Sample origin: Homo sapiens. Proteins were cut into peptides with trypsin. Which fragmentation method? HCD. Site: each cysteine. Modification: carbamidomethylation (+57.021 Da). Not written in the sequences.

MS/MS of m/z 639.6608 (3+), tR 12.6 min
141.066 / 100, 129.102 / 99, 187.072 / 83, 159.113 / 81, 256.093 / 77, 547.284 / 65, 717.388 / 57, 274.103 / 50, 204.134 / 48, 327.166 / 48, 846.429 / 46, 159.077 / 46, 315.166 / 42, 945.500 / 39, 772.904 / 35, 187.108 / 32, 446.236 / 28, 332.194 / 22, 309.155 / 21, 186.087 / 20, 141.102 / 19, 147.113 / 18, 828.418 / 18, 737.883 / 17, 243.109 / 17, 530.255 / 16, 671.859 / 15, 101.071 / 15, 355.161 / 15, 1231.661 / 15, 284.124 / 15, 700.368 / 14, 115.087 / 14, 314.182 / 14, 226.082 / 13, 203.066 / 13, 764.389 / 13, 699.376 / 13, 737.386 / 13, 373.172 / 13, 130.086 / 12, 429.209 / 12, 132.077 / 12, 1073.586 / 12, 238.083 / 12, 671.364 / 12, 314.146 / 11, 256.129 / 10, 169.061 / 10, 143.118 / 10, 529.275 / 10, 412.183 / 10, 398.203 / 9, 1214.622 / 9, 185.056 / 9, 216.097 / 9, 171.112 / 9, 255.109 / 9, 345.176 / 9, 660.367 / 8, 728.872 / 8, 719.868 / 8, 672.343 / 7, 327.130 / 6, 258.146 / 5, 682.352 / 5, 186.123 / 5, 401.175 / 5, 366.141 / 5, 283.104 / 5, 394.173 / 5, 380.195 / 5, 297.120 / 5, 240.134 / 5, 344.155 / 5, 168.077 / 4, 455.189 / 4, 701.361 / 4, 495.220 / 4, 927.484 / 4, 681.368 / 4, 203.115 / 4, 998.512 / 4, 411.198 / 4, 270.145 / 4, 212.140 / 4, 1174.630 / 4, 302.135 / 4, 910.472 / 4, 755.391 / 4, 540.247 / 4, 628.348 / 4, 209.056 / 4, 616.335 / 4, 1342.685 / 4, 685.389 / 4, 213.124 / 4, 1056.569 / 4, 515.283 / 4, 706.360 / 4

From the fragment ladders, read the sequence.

The neutral mass of the precursor (m/z 639.6608, 3+) is 1915.961 Da.

Stepping through the y ions from the C-terminus, beginning from water plus a proton (19.018):
y1 147.113: +128.095 = K
y2 204.134: +57.021 = G
y3 332.194: +128.060 = Q
y4 446.236: +114.042 = N
y5 547.284: +101.048 = T
y6 660.367: +113.083 = L/I
y7 717.388: +57.021 = G
y8 846.429: +129.041 = E
y9 945.500: +99.071 = V
y10 1073.586: +128.086 = K
y12 1231.661: +158.075 = a gap that fits A + S, or G + T (order open)
Gap between the last y ion and the whole peptide (MH+): 685.31 = unidentified residues

Series: b; read from: N-terminus; start: a proton (1.007):
b ion 187.072: +186.065 = a gap that fits W, or A + D, or E + G (order open)
b ion 274.103: +87.031 = S
b ion 373.172: +99.069 = V

Given the precursor mass, the b ion at 373.172 and the y ion at 1231.661 break bonds that are 313.14 apart: unidentified residues

Together the steps give [186.065]SV[313.14][158.075]KVEGLTNQGK, with each open stretch written as its mass. Any L could be I.

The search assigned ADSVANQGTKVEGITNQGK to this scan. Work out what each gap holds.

The gap of 186.065 is AD, calculated 186.064.
The gap of 313.14 is ANQ, calculated 313.139.
The gap of 158.075 is GT, calculated 158.069.
Calculated mass 1915.960 Da; observed 1915.961 Da.

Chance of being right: 99%
Assignments:
129.102 y(1)-H2O
187.072 b(2)
256.093 b(3)-H2O
547.284 y(5)
717.388 y(7)
274.103 b(3)
204.134 y(2)
846.429 y(8)
159.077 a(2)
315.166 y(3)-NH3
945.500 y(9)
772.904 y(15) 2+
187.108 y(2)-NH3
446.236 y(4)
332.194 y(3)
186.087 internal-AN
147.113 y(1)
828.418 y(8)-H2O
737.883 y(14) 2+ isotope
243.109 internal-NQ
530.255 y(5)-NH3
671.859 y(13)-H2O 2+ isotope
101.071 imm. Q
355.161 b(4)-H2O
1231.661 y(12)
284.124 internal-DSV-H2O
700.368 y(7)-NH3
314.182 y(3)-H2O
203.066 internal-DS
764.389 y(15)-NH3 2+
699.376 y(7)-H2O
737.386 y(14) 2+
373.172 b(4)
130.086 y(1)-NH3
429.209 y(4)-NH3
1073.586 y(10)
671.364 y(13)-H2O 2+
314.146 internal-ANQ
169.061 b(2)-H2O
143.118 internal-VA-CO
529.275 y(5)-H2O
185.056 internal-DS-H2O
216.097 internal-TN
171.112 internal-VA
345.176 a(4)
660.367 y(6)
728.872 y(14)-NH3 2+
258.146 internal-SVA
186.123 y(2)-H2O
401.175 internal-NQGT
240.134 internal-SVA-H2O
344.155 internal-TNQ
927.484 y(9)-H2O
302.135 internal-DSV
540.247 b(6)-H2O
616.335 y(12) 2+
1342.685 y(13)-NH3
1056.569 y(10)-NH3